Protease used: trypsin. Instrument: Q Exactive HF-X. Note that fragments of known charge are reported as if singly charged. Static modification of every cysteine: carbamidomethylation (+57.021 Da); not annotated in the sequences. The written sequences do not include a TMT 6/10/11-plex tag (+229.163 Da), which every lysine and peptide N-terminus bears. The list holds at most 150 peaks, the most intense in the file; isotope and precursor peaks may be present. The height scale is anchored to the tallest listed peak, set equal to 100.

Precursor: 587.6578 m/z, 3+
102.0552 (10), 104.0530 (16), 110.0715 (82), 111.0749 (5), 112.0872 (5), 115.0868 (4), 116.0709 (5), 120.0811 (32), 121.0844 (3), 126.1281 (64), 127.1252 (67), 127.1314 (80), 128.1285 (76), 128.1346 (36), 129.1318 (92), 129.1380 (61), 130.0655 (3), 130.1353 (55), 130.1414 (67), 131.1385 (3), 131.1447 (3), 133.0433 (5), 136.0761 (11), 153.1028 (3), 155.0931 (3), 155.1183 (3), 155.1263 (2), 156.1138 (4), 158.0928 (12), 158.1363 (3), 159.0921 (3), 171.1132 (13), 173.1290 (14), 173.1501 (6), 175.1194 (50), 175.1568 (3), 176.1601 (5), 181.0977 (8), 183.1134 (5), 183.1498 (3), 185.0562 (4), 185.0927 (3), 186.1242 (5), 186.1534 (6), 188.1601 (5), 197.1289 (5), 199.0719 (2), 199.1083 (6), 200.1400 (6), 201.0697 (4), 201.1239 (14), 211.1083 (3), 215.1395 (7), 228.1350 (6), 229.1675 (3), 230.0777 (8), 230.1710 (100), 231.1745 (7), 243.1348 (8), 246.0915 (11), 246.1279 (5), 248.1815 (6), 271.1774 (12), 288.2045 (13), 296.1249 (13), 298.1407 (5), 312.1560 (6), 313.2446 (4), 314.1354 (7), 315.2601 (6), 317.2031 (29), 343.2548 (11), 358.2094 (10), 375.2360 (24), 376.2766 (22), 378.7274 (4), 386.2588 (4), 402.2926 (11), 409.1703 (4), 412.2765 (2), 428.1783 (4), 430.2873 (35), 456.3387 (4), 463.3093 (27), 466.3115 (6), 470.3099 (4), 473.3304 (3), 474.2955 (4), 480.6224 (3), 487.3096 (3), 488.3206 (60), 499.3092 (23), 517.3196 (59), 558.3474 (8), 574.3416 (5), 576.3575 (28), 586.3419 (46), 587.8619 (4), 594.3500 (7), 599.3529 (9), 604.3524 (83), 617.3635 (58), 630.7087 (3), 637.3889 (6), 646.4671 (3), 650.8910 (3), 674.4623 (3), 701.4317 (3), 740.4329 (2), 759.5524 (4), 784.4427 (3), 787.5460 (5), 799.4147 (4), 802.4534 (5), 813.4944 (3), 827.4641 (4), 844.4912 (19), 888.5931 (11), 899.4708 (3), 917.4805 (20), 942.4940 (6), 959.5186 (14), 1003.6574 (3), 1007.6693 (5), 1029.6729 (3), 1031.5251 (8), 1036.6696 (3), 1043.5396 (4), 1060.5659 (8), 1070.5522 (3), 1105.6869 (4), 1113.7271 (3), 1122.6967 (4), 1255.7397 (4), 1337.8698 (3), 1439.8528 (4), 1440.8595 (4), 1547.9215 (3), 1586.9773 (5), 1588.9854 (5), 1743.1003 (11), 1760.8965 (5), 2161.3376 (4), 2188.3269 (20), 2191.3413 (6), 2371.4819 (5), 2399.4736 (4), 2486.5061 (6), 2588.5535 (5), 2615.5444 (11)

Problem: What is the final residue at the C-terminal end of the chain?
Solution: Arginine, symbol R.

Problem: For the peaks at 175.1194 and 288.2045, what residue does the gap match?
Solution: The observed gap, 113.0851, agrees with the residue mass of leucine or isoleucine (L/I), 113.0841.

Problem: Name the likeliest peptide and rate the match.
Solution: SLSSPTDNLELSLR
Posterior probability: 99%

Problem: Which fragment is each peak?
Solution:
* 175.1194 = y1 +R
* 288.2045 = y2 +L
* 375.2360 = y3 +S
* 488.3206 = y4 +L
* 617.3635 = y5 +E
* 844.4912 = y7 +NL
* 959.5186 = y8 +D
* 1060.5659 = y9 +T
* 317.2031 = b1 +S
* 430.2873 = b2 +L
* 517.3196 = b3 +S
* 604.3524 = b4 +S
* 802.4534 = b6 +PT
* 917.4805 = b7 +D
* 1031.5251 = b8 +N
* 158.0928 = y1-NH3
* 271.1774 = y2-NH3
* 358.2094 = y3-NH3
* 470.3099 = y4-H2O
* 599.3529 = y5-H2O
* 827.4641 = y7-NH3
* 942.4940 = y8-NH3
* 1043.5396 = y9-NH3
* 412.2765 = b2-H2O
* 499.3092 = b3-H2O
* 784.4427 = b6-H2O
* 899.4708 = b7-H2O
* 402.2926 = a2
* 576.3575 = a4
* 171.1132 = internal PT-CO
* 173.1290 = internal LS-CO
* 181.0977 = internal PT-H2O
* 183.1134 = internal LS-H2O
* 185.0927 = internal SP
* 199.1083 = internal PT
* 200.1400 = internal NL-CO
* 201.1239 = internal LS
* 215.1395 = internal LE-CO
* 228.1350 = internal NL
* 230.0777 = internal DN
* 243.1348 = internal LE
* 296.1249 = internal PTD-H2O
* 314.1354 = internal PTD
* 428.1783 = internal PTDN
* 102.0552 = Imm-E
* 112.0872 = Imm-R-NH3
* 230.1710 = whole tag
* 126.1281 = reporter ion
* 127.1252 = reporter ion
* 127.1314 = reporter ion
* 128.1285 = reporter ion
* 128.1346 = reporter ion
* 129.1318 = reporter ion
* 129.1380 = reporter ion
* 130.1353 = reporter ion
* 130.1414 = reporter ion
* 131.1385 = reporter ion
* 131.1447 = reporter ion
* 231.1745 = whole tag iso1